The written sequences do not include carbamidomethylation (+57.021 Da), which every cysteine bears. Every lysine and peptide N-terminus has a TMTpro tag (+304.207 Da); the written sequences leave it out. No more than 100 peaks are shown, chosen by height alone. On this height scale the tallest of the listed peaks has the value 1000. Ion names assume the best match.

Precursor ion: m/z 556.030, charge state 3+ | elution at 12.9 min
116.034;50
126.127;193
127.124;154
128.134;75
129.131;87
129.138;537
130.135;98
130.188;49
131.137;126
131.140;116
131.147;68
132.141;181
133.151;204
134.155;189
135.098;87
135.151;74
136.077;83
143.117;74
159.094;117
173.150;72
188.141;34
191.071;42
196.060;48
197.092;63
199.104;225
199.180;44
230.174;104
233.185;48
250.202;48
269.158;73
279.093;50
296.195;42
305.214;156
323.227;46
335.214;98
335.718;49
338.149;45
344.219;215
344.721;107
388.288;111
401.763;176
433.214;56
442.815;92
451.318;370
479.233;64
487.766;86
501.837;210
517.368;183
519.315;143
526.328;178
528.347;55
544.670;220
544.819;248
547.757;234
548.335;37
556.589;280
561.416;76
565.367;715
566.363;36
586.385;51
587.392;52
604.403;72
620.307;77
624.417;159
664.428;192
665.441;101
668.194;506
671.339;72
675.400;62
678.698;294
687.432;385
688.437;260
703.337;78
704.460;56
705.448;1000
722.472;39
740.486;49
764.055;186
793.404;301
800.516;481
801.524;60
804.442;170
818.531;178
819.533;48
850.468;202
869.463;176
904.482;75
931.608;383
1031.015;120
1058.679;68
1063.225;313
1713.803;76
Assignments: y1 +K (451.318); y2 +N (565.367); y3 +V (664.428); b2 +VL (517.368); b3 +S (604.403); b4 +T (705.448); b5 +L (818.531); b6 +L (931.608); y2-NH3 (548.335); y8-H2O²⁺ (566.363); b3-H2O (586.385); b4-H2O (687.432); b5-H2O (800.516); cleaved tag (305.214); reporter (126.127); reporter (127.124); reporter (128.134); reporter (129.131); reporter (129.138); reporter (130.135); reporter (131.137); reporter (131.140); reporter (131.147); reporter (132.141); reporter (133.151); reporter (134.155); reporter (135.151); b4-H2O iso1 (688.437); b5-H2O iso1 (801.524); b5 iso1 (819.533)
First choice: VLSTLLAVNK
Chance of being right: 0.99
Intensity explained: 48%
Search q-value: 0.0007
Protein match: Rho guanine nucleotide exchange factor 6 (ARHGEF6, Q15052)
Species: Homo sapiens
Neutral mass: 1665.068 Da
Order not fixed by the main ion series: V1-L2

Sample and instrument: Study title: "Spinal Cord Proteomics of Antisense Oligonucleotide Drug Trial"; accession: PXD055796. The sample was sourced from Homo sapiens. The sample: run type: fraction series; material: spinal cord tissue; extract: high-pH reversed-phase peptide fraction; fraction: 60. The proteins had been digested by trypsin. Data were collected with HCD fragmentation on Orbitrap Astral.